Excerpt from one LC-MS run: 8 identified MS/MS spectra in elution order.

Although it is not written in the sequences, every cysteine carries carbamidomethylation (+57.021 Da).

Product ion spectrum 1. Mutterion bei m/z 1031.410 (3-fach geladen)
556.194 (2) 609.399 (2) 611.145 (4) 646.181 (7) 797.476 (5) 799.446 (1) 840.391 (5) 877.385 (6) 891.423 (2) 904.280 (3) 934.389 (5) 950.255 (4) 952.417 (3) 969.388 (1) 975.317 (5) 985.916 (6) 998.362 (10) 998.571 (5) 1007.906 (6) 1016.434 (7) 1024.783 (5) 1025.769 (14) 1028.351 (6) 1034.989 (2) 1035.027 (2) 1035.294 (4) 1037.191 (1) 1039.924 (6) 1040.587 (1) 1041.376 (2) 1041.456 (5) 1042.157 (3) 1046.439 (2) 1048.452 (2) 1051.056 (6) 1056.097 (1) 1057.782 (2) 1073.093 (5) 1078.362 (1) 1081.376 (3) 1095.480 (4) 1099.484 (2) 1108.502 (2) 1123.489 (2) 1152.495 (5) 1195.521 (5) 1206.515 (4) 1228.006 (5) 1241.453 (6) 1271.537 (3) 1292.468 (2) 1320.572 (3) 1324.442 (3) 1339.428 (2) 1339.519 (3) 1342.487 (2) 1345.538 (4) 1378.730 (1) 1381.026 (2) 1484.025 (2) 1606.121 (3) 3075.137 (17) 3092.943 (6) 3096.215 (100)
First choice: SGGNSY[Phospho]GSGGASYNPGSHGGYGGGSGGGSSYQGK
Match probability: 85%
Competing matches: none of these [15%]
Mods: phosphorylation on Y6
Calculated mass: 3091.1966 Da
Source protein: Interleukin enhancer-binding factor 3 (ILF3, Q12906)
Taxon: Homo sapiens
Annotated peaks: b6 at 646.181; y9 at 840.391; y20(2+) at 877.385; b10 at 904.280; y21(2+) at 934.389; b11 at 975.317; y12 at 1041.456; y25(2+) at 1123.489; y27(2+) at 1195.521; y29(2+) at 1345.538; b31(2+) at 1381.026

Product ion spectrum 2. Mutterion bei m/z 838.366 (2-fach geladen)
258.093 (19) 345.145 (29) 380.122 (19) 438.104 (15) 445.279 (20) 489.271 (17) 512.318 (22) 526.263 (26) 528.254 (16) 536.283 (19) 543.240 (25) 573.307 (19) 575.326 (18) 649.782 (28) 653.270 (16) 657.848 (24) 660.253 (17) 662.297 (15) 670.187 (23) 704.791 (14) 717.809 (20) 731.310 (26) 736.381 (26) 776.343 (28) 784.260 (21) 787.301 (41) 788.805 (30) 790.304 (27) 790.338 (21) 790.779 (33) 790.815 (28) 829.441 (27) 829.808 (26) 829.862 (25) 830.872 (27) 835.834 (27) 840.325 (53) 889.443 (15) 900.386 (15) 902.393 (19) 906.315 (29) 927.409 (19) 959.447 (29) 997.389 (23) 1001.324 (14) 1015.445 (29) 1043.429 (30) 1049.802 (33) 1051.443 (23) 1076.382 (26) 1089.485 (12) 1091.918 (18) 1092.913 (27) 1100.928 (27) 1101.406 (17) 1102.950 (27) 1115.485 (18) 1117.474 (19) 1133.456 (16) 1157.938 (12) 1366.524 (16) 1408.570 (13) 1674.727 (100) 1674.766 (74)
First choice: TSASDVTNIY[Phospho]PGDAGK
Match probability: 90%
Competing matches: -
Mods: phosphorylation on Y10
Calculated mass: 1674.7138 Da
Source protein: Rab3 GTPase-activating protein catalytic subunit (RAB3GAP1, Q15042)
Taxon: Homo sapiens
Annotated peaks: y6-H2O at 526.263; b6-H2O at 543.240; b7 at 662.297; b8 at 776.343; y7 at 787.301; precursor-NH3(2+) at 829.862; b9 at 889.443; y8 at 900.386; y9-NH3 at 997.389; y10 at 1115.485

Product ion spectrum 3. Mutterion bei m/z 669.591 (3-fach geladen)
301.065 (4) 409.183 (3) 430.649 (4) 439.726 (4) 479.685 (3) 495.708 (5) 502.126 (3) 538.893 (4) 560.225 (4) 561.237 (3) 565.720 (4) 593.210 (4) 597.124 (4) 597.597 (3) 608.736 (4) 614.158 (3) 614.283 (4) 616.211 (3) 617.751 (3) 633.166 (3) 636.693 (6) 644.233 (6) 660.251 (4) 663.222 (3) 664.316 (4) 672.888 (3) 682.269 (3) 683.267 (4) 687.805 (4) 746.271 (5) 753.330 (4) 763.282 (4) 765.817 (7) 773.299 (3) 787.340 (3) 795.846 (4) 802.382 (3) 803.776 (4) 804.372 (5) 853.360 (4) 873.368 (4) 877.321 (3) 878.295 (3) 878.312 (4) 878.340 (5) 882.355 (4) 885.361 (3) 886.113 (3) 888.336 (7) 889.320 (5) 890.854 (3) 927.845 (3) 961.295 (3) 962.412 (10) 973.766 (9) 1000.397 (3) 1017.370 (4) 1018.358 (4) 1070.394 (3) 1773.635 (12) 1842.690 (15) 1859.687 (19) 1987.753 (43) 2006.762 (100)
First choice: FSY[Phospho]RENLEDEY[Phospho]EPR
Match probability: 98%
Competing matches: -
Mods: phosphorylation on Y3 and phosphorylation on Y11
Calculated mass: 2005.7496 Da
Source protein: DNA primase large subunit (PRIM2, P49643)
Taxon: Homo sapiens
Annotated peaks: b6-NH3(2+) at 430.649; b7(2+) at 495.708; int EY[Phospho]E at 502.126; b8(2+) at 560.225; y8(2+) at 565.720; b9-H2O(2+) at 608.736; int SY[Phospho]RE at 616.211; b9(2+) at 617.751; y4 at 644.233; b10(2+) at 682.269; b5 at 763.282; y5 at 773.299; b11(2+) at 803.776; b6 at 877.321; y12-NH3(2+) at 878.312; y7 at 1017.370; y13-NH3 at 1842.690; y13 at 1859.687; precursor at 2006.762

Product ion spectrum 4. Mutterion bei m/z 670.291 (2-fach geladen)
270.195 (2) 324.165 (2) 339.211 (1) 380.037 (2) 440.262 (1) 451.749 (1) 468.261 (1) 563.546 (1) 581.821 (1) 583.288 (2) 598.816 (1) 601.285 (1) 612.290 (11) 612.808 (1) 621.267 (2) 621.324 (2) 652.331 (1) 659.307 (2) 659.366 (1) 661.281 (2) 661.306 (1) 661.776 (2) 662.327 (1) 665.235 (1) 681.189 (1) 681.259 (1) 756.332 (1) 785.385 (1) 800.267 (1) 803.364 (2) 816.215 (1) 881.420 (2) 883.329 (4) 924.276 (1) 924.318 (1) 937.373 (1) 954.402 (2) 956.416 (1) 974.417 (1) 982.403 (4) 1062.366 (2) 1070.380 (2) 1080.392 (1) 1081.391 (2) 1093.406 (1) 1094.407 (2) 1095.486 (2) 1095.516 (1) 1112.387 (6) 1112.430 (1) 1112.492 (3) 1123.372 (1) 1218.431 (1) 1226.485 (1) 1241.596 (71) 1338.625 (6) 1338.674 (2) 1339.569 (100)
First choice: RLS[Phospho]EDY[Phospho]GVLK
Match probability: 90%
Competing matches: -
Mods: phosphorylation on S3 and phosphorylation on Y6
Calculated mass: 1338.5622 Da
Source protein: Peroxiredoxin-2 (PRDX2, P32119)
Taxon: Homo sapiens
Annotated peaks: b2 at 270.195; b3-H3PO4 at 339.211; b4-H3PO4 at 468.261; b5-H3PO4 at 583.288; y5 at 659.307; precursor-H2O(2+) at 661.281; precursor-NH3(2+) at 661.776; b5 at 681.259; y6-H2O at 756.332; b7-H3PO4 at 883.329; b6 at 924.276; b8-H3PO4 at 982.403; b8-H2O at 1062.366; y8 at 1070.380; b8 at 1080.392; b9-H3PO4 at 1095.486; precursor at 1339.569

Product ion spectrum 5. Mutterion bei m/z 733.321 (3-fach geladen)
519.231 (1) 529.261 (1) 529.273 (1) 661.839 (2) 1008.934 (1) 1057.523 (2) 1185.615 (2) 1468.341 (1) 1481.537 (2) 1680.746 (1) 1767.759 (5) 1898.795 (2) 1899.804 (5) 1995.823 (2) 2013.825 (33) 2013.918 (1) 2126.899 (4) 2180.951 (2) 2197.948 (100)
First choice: ALDMSY[Phospho]DHKPEDEVELAR
Match probability: 85%
Competing matches: none of these [15%]
Mods: phosphorylation on Y6
Calculated mass: 2196.9399 Da
Source protein: Protein phosphatase 1G (PPM1G, O15355)
Taxon: Homo sapiens
Annotated peaks: y9(2+) at 529.261; y11(2+) at 661.839; y9 at 1057.523; y10 at 1185.615; y13 at 1680.746; y14 at 1767.759; y15 at 1898.795; y16-H2O at 1995.823; y16 at 2013.825; y17 at 2126.899; precursor at 2197.948

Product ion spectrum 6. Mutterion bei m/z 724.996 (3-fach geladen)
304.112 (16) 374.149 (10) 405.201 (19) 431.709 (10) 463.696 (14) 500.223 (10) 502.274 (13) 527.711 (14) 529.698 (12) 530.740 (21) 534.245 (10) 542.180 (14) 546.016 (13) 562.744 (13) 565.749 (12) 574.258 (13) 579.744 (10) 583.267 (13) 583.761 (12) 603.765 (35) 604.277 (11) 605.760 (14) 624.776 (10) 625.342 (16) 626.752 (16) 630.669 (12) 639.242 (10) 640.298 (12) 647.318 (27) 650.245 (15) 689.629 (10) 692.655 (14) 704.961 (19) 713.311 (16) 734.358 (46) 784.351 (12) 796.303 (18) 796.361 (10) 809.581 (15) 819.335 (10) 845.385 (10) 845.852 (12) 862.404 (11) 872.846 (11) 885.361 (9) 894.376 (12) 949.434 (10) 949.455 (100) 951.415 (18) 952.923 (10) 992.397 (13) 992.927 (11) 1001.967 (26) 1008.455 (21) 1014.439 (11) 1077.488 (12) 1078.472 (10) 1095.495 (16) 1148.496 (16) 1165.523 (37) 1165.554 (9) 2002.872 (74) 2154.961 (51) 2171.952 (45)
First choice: AVTSGHY[Phospho]VLSESQSELEEK
Match probability: 99%
Competing matches: -
Mods: phosphorylation on Y7
Calculated mass: 2171.9624 Da
Source protein: PR domain zinc finger protein 10 (PRDM10, Q9NQV6)
Taxon: Homo sapiens
Annotated peaks: int SES at 304.112; y3 at 405.201; y7(2+) at 431.709; y9-H2O(2+) at 530.740; y10-H2O(2+) at 574.258; y10(2+) at 583.267; b11-H2O(2+) at 603.765; y5 at 647.318; y6 at 734.358; b7 at 796.303; b15-H2O(2+) at 819.335; y7-NH3 at 845.385; y7 at 862.404; y8 at 949.455; y16(2+) at 951.415; y17-H2O(2+) at 992.927; b9 at 1008.455; b10-H2O at 1077.488; y9 at 1078.472; b10 at 1095.495; y10-NH3 at 1148.496; y10 at 1165.523; y17 at 2002.872

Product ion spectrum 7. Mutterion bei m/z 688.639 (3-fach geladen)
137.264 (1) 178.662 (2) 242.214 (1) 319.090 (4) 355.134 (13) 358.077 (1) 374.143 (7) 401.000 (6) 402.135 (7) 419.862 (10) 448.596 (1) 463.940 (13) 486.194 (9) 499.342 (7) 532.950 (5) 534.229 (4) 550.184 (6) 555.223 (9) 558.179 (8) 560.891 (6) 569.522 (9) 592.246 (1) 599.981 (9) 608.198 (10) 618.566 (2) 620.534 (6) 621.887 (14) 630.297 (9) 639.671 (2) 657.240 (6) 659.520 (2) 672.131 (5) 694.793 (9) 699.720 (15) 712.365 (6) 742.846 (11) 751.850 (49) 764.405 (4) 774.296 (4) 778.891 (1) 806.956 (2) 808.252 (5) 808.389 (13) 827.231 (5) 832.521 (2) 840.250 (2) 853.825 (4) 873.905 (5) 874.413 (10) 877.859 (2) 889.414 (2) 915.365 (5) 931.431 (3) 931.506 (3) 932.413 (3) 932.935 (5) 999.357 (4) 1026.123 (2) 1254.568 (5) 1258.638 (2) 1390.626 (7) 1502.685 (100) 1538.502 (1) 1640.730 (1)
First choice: SDDMIETVY[Phospho]NDRGEIVK
Match probability: 85%
Competing matches: none of these [15%]
Mods: phosphorylation on Y9
Calculated mass: 2062.8919 Da
Source protein: Rho guanine nucleotide exchange factor 10 (ARHGEF10, O15013)
Taxon: Homo sapiens
Annotated peaks: y12-H2O(2+) at 742.846; y12(2+) at 751.850; b7-H2O at 774.296; y13(2+) at 808.389; y14(2+) at 873.905; y14(2+) isotope at 874.413; y15(2+) at 931.431; y10-H2O at 1254.568; y12 at 1502.685

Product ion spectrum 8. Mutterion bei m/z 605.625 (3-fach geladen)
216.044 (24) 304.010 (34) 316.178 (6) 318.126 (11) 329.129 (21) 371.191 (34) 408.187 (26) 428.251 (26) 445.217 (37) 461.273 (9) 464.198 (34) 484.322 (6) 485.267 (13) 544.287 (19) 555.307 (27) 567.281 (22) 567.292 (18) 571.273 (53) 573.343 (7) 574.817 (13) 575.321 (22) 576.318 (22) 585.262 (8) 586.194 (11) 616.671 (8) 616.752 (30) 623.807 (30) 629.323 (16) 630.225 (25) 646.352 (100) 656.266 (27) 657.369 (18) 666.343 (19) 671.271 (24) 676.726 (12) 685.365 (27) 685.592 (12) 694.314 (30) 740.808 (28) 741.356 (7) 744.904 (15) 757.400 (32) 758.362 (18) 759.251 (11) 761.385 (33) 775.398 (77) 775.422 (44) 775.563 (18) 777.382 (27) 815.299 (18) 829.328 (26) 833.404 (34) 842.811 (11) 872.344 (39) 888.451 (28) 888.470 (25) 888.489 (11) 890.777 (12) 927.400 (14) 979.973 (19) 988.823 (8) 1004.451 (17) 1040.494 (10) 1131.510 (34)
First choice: VEAGDVIY[Phospho]IEANSGAVK
Match probability: 99%
Competing matches: -
Mods: phosphorylation on Y8
Calculated mass: 1813.8499 Da
Source protein: RuvB-like 1 (RUVBL1, Q9Y265)
Taxon: Homo sapiens
Annotated peaks: Y(ph) immonium at 216.044; y5 at 461.273; b6 at 571.273; y6 at 575.321; y7-NH3 at 629.323; y7 at 646.352; b7-H2O at 666.343; y14(2+) at 758.362; y8 at 775.398; y9 at 888.470; b8 at 927.400; y10 at 1131.510

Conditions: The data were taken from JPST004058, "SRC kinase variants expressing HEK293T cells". Sample origin: Homo sapiens. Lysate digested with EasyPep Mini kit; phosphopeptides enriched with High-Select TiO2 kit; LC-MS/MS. Recorded for this sample: strain: HEK293T; material: cell lysate; extract: TiO2 phosphopeptide enrichment. Peptides were generated by digestion with trypsin.